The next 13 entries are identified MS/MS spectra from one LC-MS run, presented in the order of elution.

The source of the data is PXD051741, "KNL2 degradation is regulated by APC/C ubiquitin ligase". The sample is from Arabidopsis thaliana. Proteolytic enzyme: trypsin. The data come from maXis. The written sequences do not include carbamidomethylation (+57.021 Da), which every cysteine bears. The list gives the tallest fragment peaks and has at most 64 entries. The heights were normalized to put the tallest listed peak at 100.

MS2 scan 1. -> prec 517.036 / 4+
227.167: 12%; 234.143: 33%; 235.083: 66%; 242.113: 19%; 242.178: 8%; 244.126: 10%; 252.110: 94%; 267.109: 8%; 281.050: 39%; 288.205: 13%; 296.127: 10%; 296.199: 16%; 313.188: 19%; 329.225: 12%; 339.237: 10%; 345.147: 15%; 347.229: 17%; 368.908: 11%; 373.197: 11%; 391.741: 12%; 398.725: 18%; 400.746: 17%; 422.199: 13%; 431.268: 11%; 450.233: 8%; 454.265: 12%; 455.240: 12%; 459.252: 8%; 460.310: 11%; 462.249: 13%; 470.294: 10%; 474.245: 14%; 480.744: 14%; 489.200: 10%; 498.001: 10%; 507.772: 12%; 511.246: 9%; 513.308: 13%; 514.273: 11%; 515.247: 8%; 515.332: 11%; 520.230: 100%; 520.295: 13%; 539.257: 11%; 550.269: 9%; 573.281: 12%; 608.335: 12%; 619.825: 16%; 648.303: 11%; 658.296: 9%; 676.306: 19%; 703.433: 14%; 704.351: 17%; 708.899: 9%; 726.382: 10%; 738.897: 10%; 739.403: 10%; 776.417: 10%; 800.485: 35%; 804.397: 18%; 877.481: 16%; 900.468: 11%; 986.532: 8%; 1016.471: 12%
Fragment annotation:
y2 234.143
y3 347.229
y4 460.310
y7 703.433
y8 800.485
y8^2 400.746
y9^3 313.188
b2 252.110
b4 462.249
y8-H2O^2 391.741
b2-NH3 235.083
PGS internal 242.113
PIK internal 339.237
PGSVI internal 454.265
PQSPEH internal 676.306
Proposed peptide: NHPIKPQSPEHPGSVILSK (0.90)
Share of listed intensity explained: 37%

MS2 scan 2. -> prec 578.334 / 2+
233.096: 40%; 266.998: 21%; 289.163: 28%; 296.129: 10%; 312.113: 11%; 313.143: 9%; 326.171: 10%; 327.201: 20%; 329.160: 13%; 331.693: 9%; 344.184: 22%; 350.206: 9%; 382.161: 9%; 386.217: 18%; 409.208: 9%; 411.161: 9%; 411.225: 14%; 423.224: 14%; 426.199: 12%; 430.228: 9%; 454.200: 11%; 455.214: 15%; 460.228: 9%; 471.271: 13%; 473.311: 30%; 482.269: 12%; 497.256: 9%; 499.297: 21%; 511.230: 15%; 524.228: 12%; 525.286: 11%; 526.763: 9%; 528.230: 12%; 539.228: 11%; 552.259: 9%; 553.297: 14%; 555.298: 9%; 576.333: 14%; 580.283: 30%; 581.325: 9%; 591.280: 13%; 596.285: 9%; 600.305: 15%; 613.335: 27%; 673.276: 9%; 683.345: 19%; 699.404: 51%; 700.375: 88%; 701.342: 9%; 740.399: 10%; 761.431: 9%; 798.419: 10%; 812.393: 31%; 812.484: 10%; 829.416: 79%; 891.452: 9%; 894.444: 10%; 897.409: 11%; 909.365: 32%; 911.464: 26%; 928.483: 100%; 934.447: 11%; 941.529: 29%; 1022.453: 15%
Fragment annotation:
y4 473.311
y6 699.404
y6^2 350.206
y7 812.484
y8 941.529
y8^2 471.271
b3 344.184
b3-H2O 326.171
Proposed peptide: TLEIPEPTKK (0.90)
Share of listed intensity explained: 15%

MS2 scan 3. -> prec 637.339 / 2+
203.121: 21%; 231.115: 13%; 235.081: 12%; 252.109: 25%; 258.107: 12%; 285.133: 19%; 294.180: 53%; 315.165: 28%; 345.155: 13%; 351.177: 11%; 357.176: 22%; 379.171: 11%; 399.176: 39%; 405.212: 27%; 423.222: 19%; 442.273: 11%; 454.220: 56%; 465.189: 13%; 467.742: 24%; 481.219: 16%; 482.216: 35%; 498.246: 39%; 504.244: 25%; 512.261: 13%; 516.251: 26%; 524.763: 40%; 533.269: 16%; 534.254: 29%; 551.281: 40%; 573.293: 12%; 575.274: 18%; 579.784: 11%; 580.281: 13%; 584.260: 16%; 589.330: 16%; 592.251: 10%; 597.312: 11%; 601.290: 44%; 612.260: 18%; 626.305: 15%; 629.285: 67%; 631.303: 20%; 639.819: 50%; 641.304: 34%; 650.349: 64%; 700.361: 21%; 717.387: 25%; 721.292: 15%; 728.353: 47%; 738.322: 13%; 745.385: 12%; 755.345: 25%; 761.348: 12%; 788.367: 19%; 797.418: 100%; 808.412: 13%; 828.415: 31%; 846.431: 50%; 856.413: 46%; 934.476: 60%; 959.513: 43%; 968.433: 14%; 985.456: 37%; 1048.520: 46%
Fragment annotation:
y5 589.330
y6 717.387
y7 846.431
y8 959.513
b3 315.165
y6-NH3 700.361
y7-H2O 828.415
Proposed peptide: SNLLEQNQSLK (0.90)
Share of listed intensity explained: 12%

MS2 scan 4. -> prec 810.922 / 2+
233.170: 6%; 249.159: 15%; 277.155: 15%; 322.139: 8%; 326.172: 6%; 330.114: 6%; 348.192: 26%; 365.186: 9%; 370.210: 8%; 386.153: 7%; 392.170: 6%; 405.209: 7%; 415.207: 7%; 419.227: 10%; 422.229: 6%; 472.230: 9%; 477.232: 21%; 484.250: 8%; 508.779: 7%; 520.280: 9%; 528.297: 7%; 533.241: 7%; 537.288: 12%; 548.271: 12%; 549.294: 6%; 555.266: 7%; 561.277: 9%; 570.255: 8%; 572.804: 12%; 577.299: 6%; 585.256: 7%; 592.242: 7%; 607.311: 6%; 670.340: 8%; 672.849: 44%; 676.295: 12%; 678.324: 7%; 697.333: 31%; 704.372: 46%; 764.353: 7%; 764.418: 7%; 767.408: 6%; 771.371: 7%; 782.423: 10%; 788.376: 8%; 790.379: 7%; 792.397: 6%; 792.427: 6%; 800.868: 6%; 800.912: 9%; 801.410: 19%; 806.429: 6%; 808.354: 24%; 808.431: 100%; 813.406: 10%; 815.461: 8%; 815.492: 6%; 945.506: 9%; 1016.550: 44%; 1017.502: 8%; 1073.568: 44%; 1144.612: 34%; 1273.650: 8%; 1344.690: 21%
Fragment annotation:
y6 704.372
y9 1016.550
y9^2 508.779
y10 1073.568
y10^2 537.288
y11 1144.612
y11^2 572.804
y12 1273.650
y13 1344.690
y13^2 672.849
b2 277.155
b3 348.192
b4 477.232
b5 548.271
b8-H2O 771.371
a2 249.159
a5 520.280
GPSK internal 370.210
Proposed peptide: YIAEAGPSKPGLFDR (0.99)
Share of listed intensity explained: 44%

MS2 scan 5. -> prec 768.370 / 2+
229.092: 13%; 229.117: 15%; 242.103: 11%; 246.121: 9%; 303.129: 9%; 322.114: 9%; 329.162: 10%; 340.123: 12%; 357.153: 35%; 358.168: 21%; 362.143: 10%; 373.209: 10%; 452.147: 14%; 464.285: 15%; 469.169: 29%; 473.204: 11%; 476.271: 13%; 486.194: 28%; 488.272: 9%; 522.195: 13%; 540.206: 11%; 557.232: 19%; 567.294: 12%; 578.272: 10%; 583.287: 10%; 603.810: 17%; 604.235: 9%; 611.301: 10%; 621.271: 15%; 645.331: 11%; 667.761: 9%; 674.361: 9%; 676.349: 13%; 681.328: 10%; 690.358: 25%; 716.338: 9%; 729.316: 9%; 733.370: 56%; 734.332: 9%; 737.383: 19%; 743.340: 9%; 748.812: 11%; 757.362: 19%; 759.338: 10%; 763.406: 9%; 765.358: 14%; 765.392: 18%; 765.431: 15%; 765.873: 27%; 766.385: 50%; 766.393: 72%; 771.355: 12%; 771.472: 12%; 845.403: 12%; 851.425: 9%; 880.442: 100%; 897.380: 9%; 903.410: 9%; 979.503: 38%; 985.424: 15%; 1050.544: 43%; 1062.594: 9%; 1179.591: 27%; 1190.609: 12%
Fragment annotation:
y4 476.271
y6 676.349
y7 733.370
y8 880.442
y9 979.503
y10 1050.544
y11 1179.591
b2 229.092
b3 357.153
b4 486.194
b5 557.232
y7-NH3 716.338
y12-H2O^2 645.331
b3-NH3 340.123
b4-NH3 469.169
b5-NH3 540.206
a3 329.162
Proposed peptide: NNQEAVFGAEESIK (0.99)
Share of listed intensity explained: 41%

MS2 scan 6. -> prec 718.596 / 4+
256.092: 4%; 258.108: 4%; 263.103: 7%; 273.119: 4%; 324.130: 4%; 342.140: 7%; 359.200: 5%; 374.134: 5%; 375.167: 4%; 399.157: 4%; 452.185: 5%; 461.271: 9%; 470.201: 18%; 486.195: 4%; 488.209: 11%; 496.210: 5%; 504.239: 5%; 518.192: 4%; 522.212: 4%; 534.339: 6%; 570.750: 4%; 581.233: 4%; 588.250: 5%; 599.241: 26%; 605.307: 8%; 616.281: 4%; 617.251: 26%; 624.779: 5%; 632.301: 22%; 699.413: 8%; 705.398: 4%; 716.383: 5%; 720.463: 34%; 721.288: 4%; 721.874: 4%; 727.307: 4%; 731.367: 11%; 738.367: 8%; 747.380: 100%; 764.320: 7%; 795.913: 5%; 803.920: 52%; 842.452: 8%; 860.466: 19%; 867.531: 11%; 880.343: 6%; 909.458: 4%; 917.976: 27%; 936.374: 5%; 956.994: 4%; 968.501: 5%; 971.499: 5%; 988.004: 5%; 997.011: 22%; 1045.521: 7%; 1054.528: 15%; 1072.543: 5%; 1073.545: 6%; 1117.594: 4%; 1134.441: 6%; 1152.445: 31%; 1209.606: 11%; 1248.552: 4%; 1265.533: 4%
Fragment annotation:
y4 461.271
y6 705.398
y7 842.452
y8 971.499
y9 1072.543
y10 1209.606
y10^2 605.307
y13^2 747.380
y14^2 803.920
y15^2 860.466
y16^2 917.976
y17^2 968.501
y18^2 997.011
y19^2 1054.528
b4 273.119
b7 488.209
b8 617.251
b9 764.320
b11 936.374
b13 1152.445
b14 1265.533
y13-H2O^2 738.367
y16-NH3^2 909.458
y18-H2O^2 988.004
y19-H2O^2 1045.521
b5-H2O 342.140
b7-H2O 470.201
b8-H2O 599.241
b13-H2O 1134.441
GAE internal 258.108
FD internal 263.103
y9+i 1073.545
Proposed peptide: TGGGSGAEFDGTDLIGNIHTEHLMNTVK (0.99)
Share of listed intensity explained: 69%

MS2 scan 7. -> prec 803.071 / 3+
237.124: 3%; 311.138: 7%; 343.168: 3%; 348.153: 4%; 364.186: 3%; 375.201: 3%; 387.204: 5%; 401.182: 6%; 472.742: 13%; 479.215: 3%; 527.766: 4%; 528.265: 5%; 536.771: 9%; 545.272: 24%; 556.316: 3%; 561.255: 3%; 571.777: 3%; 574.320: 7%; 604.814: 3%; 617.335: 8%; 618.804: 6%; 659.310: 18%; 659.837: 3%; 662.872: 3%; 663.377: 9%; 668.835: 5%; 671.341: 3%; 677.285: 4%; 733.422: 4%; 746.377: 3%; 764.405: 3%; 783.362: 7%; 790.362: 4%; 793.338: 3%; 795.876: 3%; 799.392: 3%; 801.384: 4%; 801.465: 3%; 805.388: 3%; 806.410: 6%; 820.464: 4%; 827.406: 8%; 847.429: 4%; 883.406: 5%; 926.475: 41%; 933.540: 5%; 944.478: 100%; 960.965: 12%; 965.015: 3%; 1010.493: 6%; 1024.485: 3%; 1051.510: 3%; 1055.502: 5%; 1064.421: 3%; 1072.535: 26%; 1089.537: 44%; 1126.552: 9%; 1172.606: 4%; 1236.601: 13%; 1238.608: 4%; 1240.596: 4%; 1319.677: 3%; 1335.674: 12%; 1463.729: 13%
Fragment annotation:
y5 617.335
y6 746.377
y7 847.429
y8 944.478
y8^2 472.742
y9 1072.535
y9^2 536.771
y11^2 659.837
b6 659.310
b8 827.406
b9 926.475
b10 1089.537
b10^2 545.272
b11 1236.601
b11^2 618.804
b12 1335.674
b13 1463.729
y9-NH3 1055.502
y9-H2O^2 527.766
YF internal 311.138
FVQ internal 375.201
y9-H2O^2+i 528.265
Proposed peptide: [-17.0265]-QPVHDVPAVYFVQPTESNLQR (0.99)
Share of listed intensity explained: 67%

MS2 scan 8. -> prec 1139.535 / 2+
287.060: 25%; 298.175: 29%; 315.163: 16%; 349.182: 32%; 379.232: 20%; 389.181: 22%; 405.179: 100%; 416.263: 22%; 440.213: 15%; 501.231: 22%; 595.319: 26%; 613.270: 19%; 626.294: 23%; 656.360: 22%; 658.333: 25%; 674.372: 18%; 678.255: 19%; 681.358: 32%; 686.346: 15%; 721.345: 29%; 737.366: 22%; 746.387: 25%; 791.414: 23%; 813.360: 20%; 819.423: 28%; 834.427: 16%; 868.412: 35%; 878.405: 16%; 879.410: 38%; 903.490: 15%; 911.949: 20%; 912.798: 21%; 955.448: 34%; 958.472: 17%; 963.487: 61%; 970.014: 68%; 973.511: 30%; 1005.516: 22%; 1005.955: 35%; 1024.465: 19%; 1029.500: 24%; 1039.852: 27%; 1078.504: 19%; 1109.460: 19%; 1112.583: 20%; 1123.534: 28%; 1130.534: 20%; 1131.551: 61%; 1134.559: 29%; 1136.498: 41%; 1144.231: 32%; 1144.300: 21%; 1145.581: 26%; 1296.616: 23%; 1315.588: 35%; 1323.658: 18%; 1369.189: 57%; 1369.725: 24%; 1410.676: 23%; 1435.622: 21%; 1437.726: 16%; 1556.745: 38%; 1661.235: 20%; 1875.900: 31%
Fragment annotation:
y3 349.182
y8 963.487
y9 1123.534
y11 1323.658
y12 1410.676
y17^2 958.472
b8 721.345
b9 868.412
b10 955.448
b13 1315.588
b11-H2O 1024.465
parent-H2O^2 1130.534
Proposed peptide: SSTSLSSAFSSLCPQIEFSSR (0.90)
Share of listed intensity explained: 20%

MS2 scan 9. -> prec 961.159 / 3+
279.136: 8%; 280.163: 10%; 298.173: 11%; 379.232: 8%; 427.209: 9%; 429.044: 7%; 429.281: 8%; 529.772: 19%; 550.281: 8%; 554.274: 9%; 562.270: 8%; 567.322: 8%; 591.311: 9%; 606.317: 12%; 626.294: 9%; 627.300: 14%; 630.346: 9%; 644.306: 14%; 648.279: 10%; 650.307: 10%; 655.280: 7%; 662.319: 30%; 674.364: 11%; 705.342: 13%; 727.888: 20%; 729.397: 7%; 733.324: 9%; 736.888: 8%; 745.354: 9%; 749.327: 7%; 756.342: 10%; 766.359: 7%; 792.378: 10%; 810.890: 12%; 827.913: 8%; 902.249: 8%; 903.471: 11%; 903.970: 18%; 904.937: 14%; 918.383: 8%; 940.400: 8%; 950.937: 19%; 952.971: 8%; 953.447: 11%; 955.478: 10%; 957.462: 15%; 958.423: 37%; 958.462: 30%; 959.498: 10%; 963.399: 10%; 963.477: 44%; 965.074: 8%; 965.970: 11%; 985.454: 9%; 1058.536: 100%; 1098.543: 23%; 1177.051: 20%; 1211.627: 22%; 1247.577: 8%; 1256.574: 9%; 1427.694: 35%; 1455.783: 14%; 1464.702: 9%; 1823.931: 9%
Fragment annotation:
y5 648.279
y6 749.327
y9 1058.536
y9^2 529.772
y13^2 727.888
b3 298.173
b9 985.454
b10 1098.543
b11 1211.627
b13 1427.694
b17 1823.931
b3-H2O 280.163
a9 957.462
parent-NH3^3 955.478
Proposed peptide: SPLDTTNQQLISEPLSVPIVTDEEQK (0.90)
Share of listed intensity explained: 33%

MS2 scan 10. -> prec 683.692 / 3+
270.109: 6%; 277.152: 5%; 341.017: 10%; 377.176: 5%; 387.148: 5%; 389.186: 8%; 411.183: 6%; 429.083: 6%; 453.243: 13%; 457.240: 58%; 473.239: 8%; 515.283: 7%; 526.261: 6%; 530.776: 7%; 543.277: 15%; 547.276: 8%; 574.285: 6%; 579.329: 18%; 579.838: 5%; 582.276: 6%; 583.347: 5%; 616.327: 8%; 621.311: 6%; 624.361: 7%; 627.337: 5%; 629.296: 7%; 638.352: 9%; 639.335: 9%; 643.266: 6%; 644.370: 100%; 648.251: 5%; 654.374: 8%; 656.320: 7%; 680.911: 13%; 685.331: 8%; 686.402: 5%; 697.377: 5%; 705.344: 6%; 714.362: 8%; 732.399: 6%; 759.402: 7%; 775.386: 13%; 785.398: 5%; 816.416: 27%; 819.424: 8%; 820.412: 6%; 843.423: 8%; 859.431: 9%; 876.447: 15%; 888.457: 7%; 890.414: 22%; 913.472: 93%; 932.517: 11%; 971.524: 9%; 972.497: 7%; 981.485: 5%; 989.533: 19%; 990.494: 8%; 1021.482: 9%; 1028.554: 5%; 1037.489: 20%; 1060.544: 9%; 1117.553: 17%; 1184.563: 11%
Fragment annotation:
y6 644.370
y7 759.402
y8 816.416
y9 913.472
y9^2 457.240
y10 1060.544
y10^2 530.776
y11 1117.553
b5 543.277
b7 819.424
b8 932.517
b9 989.533
y6-NH3 627.337
b5-NH3 526.261
b6-H2O 638.352
b6-NH3 639.335
b9-H2O 971.524
b9-NH3 972.497
a5 515.283
PGD internal 270.109
Proposed peptide: SVENLIYIGFPGDPSTAIR (0.90)
Share of listed intensity explained: 54%

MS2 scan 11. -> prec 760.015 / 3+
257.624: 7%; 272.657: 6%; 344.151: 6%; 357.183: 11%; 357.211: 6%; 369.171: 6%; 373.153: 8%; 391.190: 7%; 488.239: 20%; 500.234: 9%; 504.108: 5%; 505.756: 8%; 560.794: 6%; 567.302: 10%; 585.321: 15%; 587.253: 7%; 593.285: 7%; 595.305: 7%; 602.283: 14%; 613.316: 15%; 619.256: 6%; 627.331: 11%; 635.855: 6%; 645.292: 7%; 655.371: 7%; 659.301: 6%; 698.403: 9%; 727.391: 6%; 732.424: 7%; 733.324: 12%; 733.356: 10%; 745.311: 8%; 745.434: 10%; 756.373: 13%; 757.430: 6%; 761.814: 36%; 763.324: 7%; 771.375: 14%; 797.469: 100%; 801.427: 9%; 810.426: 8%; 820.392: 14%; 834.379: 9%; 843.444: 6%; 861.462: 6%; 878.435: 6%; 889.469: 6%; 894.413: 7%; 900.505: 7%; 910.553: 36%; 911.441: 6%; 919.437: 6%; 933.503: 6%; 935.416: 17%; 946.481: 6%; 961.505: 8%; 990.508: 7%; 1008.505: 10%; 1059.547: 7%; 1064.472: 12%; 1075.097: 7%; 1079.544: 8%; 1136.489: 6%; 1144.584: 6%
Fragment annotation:
y3 391.190
y4 488.239
y5 602.283
y6 733.324
y7 834.379
y8 935.416
y9 1064.472
b4 357.183
b6 619.256
Proposed peptide: GLGEMMPAQLWETTMNPDTR (0.90)
Share of listed intensity explained: 16%

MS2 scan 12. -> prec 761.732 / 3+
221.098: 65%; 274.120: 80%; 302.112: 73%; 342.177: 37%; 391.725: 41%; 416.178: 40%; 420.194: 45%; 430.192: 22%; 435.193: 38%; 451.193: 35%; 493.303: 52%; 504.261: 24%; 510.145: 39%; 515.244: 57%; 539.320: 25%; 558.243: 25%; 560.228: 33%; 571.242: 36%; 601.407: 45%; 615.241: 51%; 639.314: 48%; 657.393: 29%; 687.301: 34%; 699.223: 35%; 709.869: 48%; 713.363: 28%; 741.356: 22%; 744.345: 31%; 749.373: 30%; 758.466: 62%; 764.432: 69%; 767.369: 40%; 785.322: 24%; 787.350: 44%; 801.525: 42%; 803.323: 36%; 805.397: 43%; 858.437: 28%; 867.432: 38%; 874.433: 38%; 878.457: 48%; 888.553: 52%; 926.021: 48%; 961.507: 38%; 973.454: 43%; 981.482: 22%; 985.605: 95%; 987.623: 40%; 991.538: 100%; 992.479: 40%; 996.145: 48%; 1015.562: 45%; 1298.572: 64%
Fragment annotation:
y5 601.407
y7 801.525
y8 888.553
y9 985.605
y9^2 493.303
y17^2 926.021
y18^2 991.538
b2 302.112
b11 1298.572
a2 274.120
Proposed peptide: DWMDLSLNHSVPSSLLILSR (0.90)
Share of listed intensity explained: 28%

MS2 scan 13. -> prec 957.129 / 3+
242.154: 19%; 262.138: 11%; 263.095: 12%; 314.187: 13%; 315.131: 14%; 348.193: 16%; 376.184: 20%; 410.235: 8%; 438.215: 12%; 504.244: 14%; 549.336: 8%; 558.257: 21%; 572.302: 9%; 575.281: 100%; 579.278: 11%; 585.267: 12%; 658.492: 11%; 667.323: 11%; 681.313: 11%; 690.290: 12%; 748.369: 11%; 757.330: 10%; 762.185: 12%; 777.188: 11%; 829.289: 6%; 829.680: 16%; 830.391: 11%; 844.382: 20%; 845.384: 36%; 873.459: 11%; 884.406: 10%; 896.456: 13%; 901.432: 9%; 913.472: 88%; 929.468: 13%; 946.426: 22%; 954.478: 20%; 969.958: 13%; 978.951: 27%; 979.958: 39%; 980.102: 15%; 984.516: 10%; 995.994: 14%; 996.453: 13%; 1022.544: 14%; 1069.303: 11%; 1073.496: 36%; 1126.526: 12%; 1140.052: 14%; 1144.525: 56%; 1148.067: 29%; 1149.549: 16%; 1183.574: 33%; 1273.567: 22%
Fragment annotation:
y5 681.313
y6 844.382
y8 1073.496
y9 1144.525
y10 1273.567
y16^2 978.951
y19^2 1148.067
y20^2 1183.574
b3 376.184
b4 504.244
b5 575.281
b8 913.472
y9-H2O 1126.526
y16-H2O^2 969.958
b5-NH3 558.257
b8-NH3 896.456
a3 348.193
PLQPL internal 549.336
Proposed peptide: DFLQAPLQPLMDNLEAQTYETFER (0.90)
Share of listed intensity explained: 52%